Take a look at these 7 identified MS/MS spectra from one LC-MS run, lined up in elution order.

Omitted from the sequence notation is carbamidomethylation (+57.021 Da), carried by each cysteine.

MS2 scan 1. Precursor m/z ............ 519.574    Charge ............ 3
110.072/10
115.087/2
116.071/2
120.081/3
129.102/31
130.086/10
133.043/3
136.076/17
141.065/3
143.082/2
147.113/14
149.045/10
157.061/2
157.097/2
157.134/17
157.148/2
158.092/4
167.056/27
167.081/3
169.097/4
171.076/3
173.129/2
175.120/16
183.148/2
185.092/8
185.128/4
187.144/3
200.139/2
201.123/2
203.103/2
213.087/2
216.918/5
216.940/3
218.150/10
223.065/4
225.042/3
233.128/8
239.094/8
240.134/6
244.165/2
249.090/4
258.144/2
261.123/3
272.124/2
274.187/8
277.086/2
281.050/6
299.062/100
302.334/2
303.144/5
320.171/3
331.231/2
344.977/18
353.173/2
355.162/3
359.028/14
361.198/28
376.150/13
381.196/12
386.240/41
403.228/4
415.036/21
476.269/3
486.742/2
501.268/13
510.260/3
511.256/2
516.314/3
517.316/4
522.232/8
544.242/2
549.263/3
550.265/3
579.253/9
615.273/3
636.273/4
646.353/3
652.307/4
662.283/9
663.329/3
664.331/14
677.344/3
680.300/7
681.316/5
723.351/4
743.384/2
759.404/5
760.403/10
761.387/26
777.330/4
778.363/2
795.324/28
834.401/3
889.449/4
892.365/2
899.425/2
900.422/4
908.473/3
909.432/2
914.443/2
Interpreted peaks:
m/z 147.113: y1+ +K
m/z 218.150: y2+ +A
m/z 386.240: y4+ +PA
m/z 501.268: y5+ +D
m/z 664.331: y6+ +Y
m/z 761.387: y7+ +P
m/z 381.196: y7++
m/z 320.171: b2+ +YR
m/z 522.232: b4+ +SD
m/z 579.253: b5+ +G
m/z 680.300: b6+ +T
m/z 795.324: b7+ +D
m/z 129.102: y1-H2O+
m/z 130.086: y1-NH3+
m/z 200.139: y2-H2O+
m/z 201.123: y2-NH3+
m/z 303.144: b2-NH3+
m/z 652.307: a6+
m/z 240.134: int. PAA
m/z 355.162: int. DPAA
m/z 376.150: int. DPY
m/z 544.242: int. PYDPA
m/z 136.076: immonium Y
Matches:
* YRSDGTDPYDPAAK as its M+1 isotope (prob. 99%)
Cleavages seen: 10 of 13; Order taken from the database: Y1-R2, S3-D4, P11-A12

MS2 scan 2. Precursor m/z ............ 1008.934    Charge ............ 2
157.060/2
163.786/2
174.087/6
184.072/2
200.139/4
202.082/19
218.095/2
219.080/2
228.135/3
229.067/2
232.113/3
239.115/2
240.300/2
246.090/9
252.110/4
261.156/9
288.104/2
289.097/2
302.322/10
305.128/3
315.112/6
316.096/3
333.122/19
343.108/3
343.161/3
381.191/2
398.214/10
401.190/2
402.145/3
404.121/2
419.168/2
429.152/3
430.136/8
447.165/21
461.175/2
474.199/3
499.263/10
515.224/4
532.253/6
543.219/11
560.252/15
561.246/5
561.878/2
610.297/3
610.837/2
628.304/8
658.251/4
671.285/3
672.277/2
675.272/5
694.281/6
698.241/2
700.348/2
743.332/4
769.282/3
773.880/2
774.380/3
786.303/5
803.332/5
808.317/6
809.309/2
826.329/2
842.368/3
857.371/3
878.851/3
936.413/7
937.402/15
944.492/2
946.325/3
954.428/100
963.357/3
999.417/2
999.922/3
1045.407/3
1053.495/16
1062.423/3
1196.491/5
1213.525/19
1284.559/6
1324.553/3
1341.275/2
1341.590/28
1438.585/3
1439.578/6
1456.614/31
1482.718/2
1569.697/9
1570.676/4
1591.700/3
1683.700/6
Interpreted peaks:
m/z 261.156: y2+ +NK
m/z 398.214: y3+ +H
m/z 499.263: y4+ +T
m/z 628.304: y5+ +E
m/z 743.332: y6+ +D
m/z 857.371: y7+ +N
m/z 954.428: y8+ +P
m/z 1053.495: y9+ +V
m/z 1213.525: y10+ +C
m/z 1284.559: y11+ +A
m/z 1341.590: y12+ +G
m/z 1456.614: y13+ +D
m/z 1569.697: y14+ +I
m/z 842.368: y15++ +N
m/z 202.082: b2+ +NS
m/z 333.122: b3+ +M
m/z 447.165: b4+ +N
m/z 560.252: b5+ +I
m/z 675.272: b6+ +D
m/z 803.332: b8+ +GA
m/z 963.357: b9+ +C
m/z 1062.423: b10+ +V
m/z 381.191: y3-NH3+
m/z 610.297: y5-H2O+
m/z 936.413: y8-H2O+
m/z 937.402: y8-NH3+
m/z 1196.491: y10-NH3+
m/z 1324.553: y12-NH3+
m/z 1438.585: y13-H2O+
m/z 1439.578: y13-NH3+
m/z 184.072: b2-H2O+
m/z 315.112: b3-H2O+
m/z 316.096: b3-NH3+
m/z 429.152: b4-H2O+
m/z 430.136: b4-NH3+
m/z 543.219: b5-NH3+
m/z 658.251: b6-NH3+
m/z 786.303: b8-NH3+
m/z 946.325: b9-NH3+
m/z 1045.407: b10-NH3+
m/z 174.087: a2+
m/z 305.128: a3+
m/z 419.168: a4+
m/z 532.253: a5+
m/z 999.417: prec-H2O++
m/z 999.922: prec-NH3++
m/z 200.139: int. NI-CO
m/z 218.095: int. MN-CO
m/z 219.080: int. SM
m/z 228.135: int. NI
m/z 239.115: int. TH
m/z 246.090: int. MN
m/z 252.110: int. HN
m/z 289.097: int. GAC
m/z 343.161: int. NID
m/z 404.121: int. DGAC
m/z 474.199: int. MNID
m/z 694.281: int. PNDETH
Matches:
* NSMNIDGACVPNDETHNK as its M+1 isotope (prob. 99%)
Cleavages seen: 15 of 17; Order taken from the database: N1-S2, N17-K18

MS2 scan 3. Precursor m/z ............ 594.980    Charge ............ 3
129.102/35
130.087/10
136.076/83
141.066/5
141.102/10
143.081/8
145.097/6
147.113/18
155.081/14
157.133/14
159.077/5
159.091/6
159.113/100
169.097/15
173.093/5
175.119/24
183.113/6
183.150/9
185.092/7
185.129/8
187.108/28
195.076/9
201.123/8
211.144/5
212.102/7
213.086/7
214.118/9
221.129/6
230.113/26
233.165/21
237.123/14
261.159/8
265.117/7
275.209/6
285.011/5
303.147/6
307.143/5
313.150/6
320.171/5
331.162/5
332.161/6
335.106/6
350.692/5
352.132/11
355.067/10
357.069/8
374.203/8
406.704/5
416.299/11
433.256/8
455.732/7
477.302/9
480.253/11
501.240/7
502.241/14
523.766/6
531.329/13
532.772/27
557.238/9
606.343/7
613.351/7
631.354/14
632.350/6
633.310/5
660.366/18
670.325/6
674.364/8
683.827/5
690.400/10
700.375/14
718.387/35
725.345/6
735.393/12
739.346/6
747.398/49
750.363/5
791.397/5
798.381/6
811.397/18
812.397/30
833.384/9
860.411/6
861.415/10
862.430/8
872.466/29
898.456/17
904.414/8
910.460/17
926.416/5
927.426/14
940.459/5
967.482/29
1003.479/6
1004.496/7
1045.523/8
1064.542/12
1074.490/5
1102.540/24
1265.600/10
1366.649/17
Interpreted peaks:
m/z 175.119: y1+ +R
m/z 416.299: y3+ +LK
m/z 531.329: y4+ +D
m/z 660.366: y5+ +E
m/z 747.398: y6+ +S
m/z 374.203: y6++
m/z 910.460: y7+ +Y
m/z 455.732: y7++
m/z 967.482: y8+ +G
m/z 1064.542: y9+ +P
m/z 532.772: y9++
m/z 320.171: b2+ +YR
m/z 433.256: b3+ +L
m/z 631.354: b5+ +PT
m/z 718.387: b6+ +S
m/z 872.466: b8+ +PG
m/z 523.766: y9-H2O++
m/z 303.147: b2-NH3+
m/z 613.351: b5-H2O+
m/z 700.375: b6-H2O+
m/z 350.692: b6-H2O++
m/z 136.076: immonium Y
Matches:
* YRLPTSPGYSEDLKR as its M+1 isotope (prob. 99%)
Cleavages seen: 11 of 14; Order taken from the database: Y1-R2, P4-T5, L13-K14

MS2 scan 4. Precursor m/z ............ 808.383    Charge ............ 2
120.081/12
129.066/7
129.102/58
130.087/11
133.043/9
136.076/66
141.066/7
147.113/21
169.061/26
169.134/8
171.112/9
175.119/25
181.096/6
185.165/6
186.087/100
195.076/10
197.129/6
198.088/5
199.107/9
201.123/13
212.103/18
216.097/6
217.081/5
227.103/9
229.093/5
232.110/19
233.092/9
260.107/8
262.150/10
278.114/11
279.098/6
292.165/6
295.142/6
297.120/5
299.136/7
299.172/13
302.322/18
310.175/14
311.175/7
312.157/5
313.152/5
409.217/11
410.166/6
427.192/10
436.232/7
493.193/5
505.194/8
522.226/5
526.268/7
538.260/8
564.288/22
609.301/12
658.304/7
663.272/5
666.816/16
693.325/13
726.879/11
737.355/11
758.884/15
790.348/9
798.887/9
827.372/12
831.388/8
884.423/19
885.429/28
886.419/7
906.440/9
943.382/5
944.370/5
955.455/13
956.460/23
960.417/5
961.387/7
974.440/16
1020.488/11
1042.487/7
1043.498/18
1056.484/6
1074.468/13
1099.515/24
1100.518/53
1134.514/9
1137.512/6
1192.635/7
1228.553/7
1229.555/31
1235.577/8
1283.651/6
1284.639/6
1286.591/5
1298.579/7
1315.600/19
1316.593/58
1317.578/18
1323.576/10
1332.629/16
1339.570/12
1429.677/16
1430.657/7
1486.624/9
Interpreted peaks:
m/z 175.119: y1+ +R
m/z 262.150: y2+ +S
m/z 409.217: y3+ +F
m/z 538.260: y4+ +E
m/z 609.301: y5+ +A
m/z 737.355: y6+ +Q
m/z 884.423: y7+ +F
m/z 955.455: y8+ +A
m/z 1042.487: y9+ +S
m/z 1099.515: y10+ +G
m/z 1228.553: y11+ +E
m/z 1315.600: y12+ +S
m/z 658.304: y12++
m/z 186.087: b2+ +GQ
m/z 299.172: b3+ +L
m/z 1298.579: y12-NH3+
m/z 169.061: b2-NH3+
m/z 198.088: int. GSA-H2O
m/z 216.097: int. GSA
m/z 120.081: immonium F
m/z 885.429: y7+ 13C
m/z 956.460: y8+ 13C
m/z 1043.498: y9+ 13C
m/z 1100.518: y10+ 13C
m/z 1229.555: y11+ 13C
m/z 1316.593: y12+ 13C
Matches:
* GQLSEGSAFQAEFSR as its M+2 isotope (prob. 99%)
Cleavages seen: 13 of 14; Order taken from the database: G1-Q2

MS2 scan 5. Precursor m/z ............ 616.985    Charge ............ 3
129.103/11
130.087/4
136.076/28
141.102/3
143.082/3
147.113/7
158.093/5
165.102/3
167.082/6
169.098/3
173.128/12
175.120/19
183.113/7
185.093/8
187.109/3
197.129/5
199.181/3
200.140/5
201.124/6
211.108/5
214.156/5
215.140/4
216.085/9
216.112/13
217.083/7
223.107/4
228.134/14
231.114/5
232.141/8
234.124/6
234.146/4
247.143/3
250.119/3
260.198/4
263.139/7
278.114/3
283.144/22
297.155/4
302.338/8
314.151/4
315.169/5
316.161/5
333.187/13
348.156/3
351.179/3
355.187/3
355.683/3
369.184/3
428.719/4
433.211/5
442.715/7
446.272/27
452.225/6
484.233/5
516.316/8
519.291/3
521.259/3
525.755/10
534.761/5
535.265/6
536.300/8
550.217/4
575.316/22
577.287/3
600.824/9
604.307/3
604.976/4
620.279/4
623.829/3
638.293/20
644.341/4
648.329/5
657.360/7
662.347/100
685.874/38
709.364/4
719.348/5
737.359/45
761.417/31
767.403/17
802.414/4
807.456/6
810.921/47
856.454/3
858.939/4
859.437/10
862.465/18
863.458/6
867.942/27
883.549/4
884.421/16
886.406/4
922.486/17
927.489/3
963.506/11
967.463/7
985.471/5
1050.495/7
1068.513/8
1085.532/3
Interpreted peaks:
m/z 175.120: y1+ +R
m/z 232.141: y2+ +G
m/z 333.187: y3+ +T
m/z 446.272: y4+ +I
m/z 575.316: y5+ +E
m/z 662.347: y6+ +S
m/z 761.417: y7+ +V
m/z 862.465: y8+ +T
m/z 963.506: y9+ +T
m/z 143.082: b2+ +AA
m/z 351.179: b4+ +AH
m/z 452.225: b5+ +T
m/z 638.293: b7+ +AD
m/z 737.359: b8+ +V
m/z 369.184: b8++
m/z 884.421: b9+ +F
m/z 442.715: b9++
m/z 985.471: b10+ +T
m/z 158.093: y1-NH3+
m/z 316.161: y3-NH3+
m/z 644.341: y6-H2O+
m/z 620.279: b7-H2O+
m/z 719.348: b8-H2O+
m/z 967.463: b10-H2O+
m/z 484.233: b10-H2O++
m/z 1068.513: b11-H2O+
m/z 534.761: b11-H2O++
m/z 709.364: a8+
m/z 169.098: int. VS-H2O
m/z 173.128: int. TV-CO
m/z 183.113: int. TV-H2O
m/z 187.109: int. VS
m/z 197.129: int. IT-H2O
m/z 201.124: int. TV
m/z 215.140: int. IT
m/z 217.083: int. SE
m/z 247.143: int. VF
m/z 433.211: int. ADVF
m/z 535.265: b11-H2O++ 13C
Matches:
* AAAHTADVFTTVSEITGR as its M+2 isotope (prob. 99%)
Cleavages seen: 14 of 17; Order taken from the database: A3-H4, A6-D7

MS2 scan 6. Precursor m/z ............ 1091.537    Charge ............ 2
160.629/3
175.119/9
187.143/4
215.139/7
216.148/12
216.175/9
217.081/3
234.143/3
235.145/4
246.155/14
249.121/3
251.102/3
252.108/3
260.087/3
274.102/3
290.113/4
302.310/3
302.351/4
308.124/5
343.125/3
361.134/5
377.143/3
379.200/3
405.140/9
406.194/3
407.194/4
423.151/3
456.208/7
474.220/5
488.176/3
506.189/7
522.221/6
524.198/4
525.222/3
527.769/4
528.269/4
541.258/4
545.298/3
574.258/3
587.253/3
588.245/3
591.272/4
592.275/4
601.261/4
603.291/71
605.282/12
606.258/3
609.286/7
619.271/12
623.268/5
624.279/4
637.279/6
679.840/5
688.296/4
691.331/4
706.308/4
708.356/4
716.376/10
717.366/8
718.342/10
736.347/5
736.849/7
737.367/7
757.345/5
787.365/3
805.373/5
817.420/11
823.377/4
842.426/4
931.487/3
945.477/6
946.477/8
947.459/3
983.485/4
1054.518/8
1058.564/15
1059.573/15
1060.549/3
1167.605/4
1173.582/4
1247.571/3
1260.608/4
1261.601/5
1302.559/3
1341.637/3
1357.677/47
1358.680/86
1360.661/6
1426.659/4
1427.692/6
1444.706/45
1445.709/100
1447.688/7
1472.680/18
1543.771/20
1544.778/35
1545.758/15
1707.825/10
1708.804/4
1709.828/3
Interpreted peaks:
m/z 175.119: y1+ +R
m/z 246.155: y2+ +A
m/z 603.291: y5+ +PME
m/z 716.376: y6+ +L
m/z 817.420: y7+ +T
m/z 945.477: y8+ +Q
m/z 1058.564: y9+ +L
m/z 1173.582: y10+ +D
m/z 1260.608: y11+ +S
m/z 1357.677: y12+ +P
m/z 1444.706: y13+ +S
m/z 1543.771: y14+ +V
m/z 215.139: b2+ +LT
m/z 474.220: b5+ +DGS
m/z 637.279: b6+ +Y
m/z 736.347: b7+ +V
m/z 823.377: b8+ +S
m/z 1427.692: y13-NH3+
m/z 456.208: b5-H2O+
m/z 619.271: b6-H2O+
m/z 718.342: b7-H2O+
m/z 805.373: b8-H2O+
m/z 187.143: a2+
m/z 609.286: a6+
m/z 708.356: a7+
m/z 260.087: int. DGS
m/z 274.102: int. TDG
m/z 290.113: int. GSY-H2O
m/z 308.124: int. GSY
m/z 361.134: int. TDGS
m/z 407.194: int. GSYV
m/z 423.151: int. DGSY
m/z 541.258: int. PSDLQ
m/z 946.477: y8+ 13C
m/z 1059.573: y9+ 13C
m/z 1261.601: y11+ 13C
m/z 1358.680: y12+ 13C
m/z 1445.709: y13+ 13C
m/z 1544.778: y14+ 13C
Matches:
* LTDGSYVSPSDLQTLPMEAR as its M+2 isotope (prob. 99%)
Cleavages seen: 14 of 19; Order taken from the database: L1-T2, D3-S5, P16-E18

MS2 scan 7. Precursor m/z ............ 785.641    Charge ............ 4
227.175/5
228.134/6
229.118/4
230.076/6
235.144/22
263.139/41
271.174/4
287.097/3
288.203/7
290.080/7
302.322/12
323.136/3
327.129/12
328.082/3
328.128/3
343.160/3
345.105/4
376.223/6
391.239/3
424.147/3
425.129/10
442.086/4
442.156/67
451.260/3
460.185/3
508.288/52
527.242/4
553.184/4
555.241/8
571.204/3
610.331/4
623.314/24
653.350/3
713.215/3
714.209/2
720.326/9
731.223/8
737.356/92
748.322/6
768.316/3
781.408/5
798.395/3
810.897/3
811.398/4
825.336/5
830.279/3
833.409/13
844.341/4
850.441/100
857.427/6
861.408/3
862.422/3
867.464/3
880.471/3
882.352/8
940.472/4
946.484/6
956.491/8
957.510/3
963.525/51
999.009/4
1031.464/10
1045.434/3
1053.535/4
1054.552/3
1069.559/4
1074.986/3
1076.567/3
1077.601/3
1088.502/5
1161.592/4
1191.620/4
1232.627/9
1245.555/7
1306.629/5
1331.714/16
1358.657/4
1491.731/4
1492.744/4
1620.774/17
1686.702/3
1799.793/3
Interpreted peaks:
m/z 288.203: y2+ +IR
m/z 451.260: y3+ +Y
m/z 508.288: y4+ +G
m/z 623.314: y5+ +D
m/z 737.356: y6+ +N
m/z 850.441: y7+ +L
m/z 963.525: y8+ +I
m/z 1191.620: y10+ +DI
m/z 263.139: b2+ +VY
m/z 376.223: b3+ +L
m/z 610.331: b5+ +PH
m/z 867.464: b7+ +KE
m/z 1161.592: b9+ +FF
m/z 1232.627: b10+ +A
m/z 1331.714: b11+ +V
m/z 1491.731: b12+ +C
m/z 1620.774: b13+ +E
m/z 810.897: b13++
m/z 1031.464: b17++
m/z 271.174: y2-NH3+
m/z 720.326: y6-NH3+
m/z 833.409: y7-NH3+
m/z 946.484: y8-NH3+
m/z 1306.629: b22-H2O++
m/z 235.144: a2+
m/z 227.175: int. II
m/z 228.134: int. LN
m/z 229.118: int. DI
m/z 230.076: int. ND
m/z 287.097: int. NDG
m/z 290.080: int. CE
m/z 327.129: int. PND
m/z 343.160: int. LND
m/z 345.105: int. NDD
m/z 442.156: int. PNDD
m/z 460.185: int. AVCE
m/z 555.241: int. PNDDI
m/z 811.398: b13++ 13C
m/z 1492.744: b12+ 13C
Matches:
* VYLPHKEFFAVCEPNDDIILNDGYIR as its M+2 isotope (prob. 95%)
* VYLPHKEFFAVCEPN(deam)DDIILNDGYIR as its M+1 isotope (prob. 5%)
A deamidated peptide is hard to tell from a heavier isotope of the unmodified one.
Cleavages seen: 18 of 25; Order taken from the database: V1-Y2, P4-H5, K6-E7, P14-D16, I25-R26

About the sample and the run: Sample: Giardia duodenalis assemblage B. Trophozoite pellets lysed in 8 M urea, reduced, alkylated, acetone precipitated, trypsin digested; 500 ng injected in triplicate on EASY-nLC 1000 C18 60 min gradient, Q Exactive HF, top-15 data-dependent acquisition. Recorded for this sample: strain: WBC6; material: trophozoites; genotype: wild type (untransfected); medium: modified TYI-S-33. Proteolytic enzyme: trypsin. MS/MS on Q Exactive HF, fragmentation by HCD.